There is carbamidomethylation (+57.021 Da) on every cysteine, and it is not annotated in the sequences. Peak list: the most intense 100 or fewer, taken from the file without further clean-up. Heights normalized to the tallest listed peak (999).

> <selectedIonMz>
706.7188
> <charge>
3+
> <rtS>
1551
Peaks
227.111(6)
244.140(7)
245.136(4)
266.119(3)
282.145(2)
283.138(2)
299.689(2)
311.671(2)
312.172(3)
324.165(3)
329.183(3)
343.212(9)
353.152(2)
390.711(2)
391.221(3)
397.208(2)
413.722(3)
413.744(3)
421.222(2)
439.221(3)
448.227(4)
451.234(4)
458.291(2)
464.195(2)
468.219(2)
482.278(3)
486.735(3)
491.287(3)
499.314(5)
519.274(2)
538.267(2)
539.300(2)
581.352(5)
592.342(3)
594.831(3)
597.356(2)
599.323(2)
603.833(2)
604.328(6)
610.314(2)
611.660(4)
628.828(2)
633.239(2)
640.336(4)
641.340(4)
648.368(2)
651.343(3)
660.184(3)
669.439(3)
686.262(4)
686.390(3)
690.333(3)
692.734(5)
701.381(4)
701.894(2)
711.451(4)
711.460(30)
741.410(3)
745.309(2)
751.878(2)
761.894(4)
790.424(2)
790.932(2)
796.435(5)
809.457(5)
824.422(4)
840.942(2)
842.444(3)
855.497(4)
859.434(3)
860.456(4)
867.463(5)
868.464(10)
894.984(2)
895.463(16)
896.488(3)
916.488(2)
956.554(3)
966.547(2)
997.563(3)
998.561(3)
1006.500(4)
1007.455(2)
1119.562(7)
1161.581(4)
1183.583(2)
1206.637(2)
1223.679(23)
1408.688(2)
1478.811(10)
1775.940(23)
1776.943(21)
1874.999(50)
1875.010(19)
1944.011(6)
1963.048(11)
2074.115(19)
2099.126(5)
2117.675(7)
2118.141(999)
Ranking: {"SRPPTTPSAPQTADLVRPAR": 0.90}
Mods: none; Calculated monoisotopic mass: 2117.1341 Da; Precursor mass error: +0.2 ppm; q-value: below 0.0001; From protein: Arginine N-succinyltransferase, beta chain (CCNA_00617, A0A0H3C7E0); Precursor neutral mass: 2117.135 Da
Fragment assignments: 2118.141 = p | 711.460 = y6 | 1223.679 = y11 | 1775.940 = b17 | 1776.943 = b17 isotope | 1875.010 = y18 | 895.463 = b9 | 1478.811 = y14 | 343.212 = y3 | 244.140 = b2 | 1944.011 = b19 | 227.111 = b2-17 | 867.463 = a9 | 809.457 = y7-17 | 581.352 = y5-17 | 796.435 = a8 | 499.314 = y4 | 640.336 = b6 | 824.422 = b8 | 482.278 = y4-17 | 413.744 = y7^2 | 324.165 = b3-17 | 311.671 = b6-18^2 | 299.689 = y5^2 | 790.932 = y15^2 isotope | 421.222 = b4-17 | 539.300 = b5 | 790.424 = y15^2 | 603.833 = y11-17^2 | 751.878 = b15-18^2

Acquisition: The sample derives from Caulobacter vibrioides NA1000. Protease for the digest: trypsin. The spectra were recorded on timsTOF Pro.